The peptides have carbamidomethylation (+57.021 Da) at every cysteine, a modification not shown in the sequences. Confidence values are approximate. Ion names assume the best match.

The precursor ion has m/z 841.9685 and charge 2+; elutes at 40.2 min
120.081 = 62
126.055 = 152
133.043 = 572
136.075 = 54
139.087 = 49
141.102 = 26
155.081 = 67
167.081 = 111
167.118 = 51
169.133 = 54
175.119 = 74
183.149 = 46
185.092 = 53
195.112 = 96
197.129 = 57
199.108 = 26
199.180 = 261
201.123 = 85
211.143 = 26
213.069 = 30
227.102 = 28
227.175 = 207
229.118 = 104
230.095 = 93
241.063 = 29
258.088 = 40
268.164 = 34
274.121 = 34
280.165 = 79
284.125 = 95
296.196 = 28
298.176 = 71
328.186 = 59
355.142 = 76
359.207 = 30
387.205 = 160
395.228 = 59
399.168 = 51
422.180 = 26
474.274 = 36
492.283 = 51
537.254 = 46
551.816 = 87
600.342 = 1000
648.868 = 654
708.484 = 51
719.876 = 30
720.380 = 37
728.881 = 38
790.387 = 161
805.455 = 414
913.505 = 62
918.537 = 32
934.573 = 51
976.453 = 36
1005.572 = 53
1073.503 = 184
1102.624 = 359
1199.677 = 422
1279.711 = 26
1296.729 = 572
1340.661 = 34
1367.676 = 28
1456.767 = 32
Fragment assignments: y(1) at 175.119 | y(7) at 805.455 | y(8) at 918.537 | y(9) at 1005.572 | y(10) at 1102.624 | y(10)++ at 551.816 | y(11) at 1199.677 | y(11)++ at 600.342 | y(12) at 1296.729 | y(12)++ at 648.868 | y(13) at 1456.767 | y(13)++ at 728.881 | b(2) at 227.175 | b(3) at 387.205 | y(12)-NH3 at 1279.711 | y(13)-H2O++ at 719.876 | a(2) at 199.180 | a(3) at 359.207 | int(PS-H2O) at 167.081 | int(PP-CO) at 167.118 | int(IP-CO) at 183.149 | int(PS) at 185.092 | int(PP) at 195.112 | int(PT) at 199.108 | int(SI) at 201.123 | int(IP) at 211.143 | int(CP-CO) at 230.095 | int(CP) at 258.088 | int(IC) at 274.121 | int(PSI-H2O) at 280.165 | int(PSI) at 298.176 | int(CPP) at 355.142 | int(PPSI) at 395.228 | int(PPPSI) at 492.283 | Imm-F at 120.081 | Imm-C(cam) at 133.043 | y(13)-H2O++ isotope at 720.380
Interpretation: IICPPPSIPTFATLR (prob. 0.99)
Modifications: only the fixed ones | Molecular formula: C78H127N19O20S | Backbone bonds with an ion: 8 of 14 | From protein: Beta-2-glycoprotein 1 (APOH, P02749) | Location: 140-154 | Species: Homo sapiens | Observed mass: 1681.922 Da | Stretches of unproven order: P9-L14

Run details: The specimen is from Homo sapiens. Experimental condition: material: urine; clinical group: healthy; extract: protein fraction (ultrafiltration retentate, digested); fraction: fraction 3-5; method: LC-MS/MS, Q Exactive. Peptides were fragmented with HCD.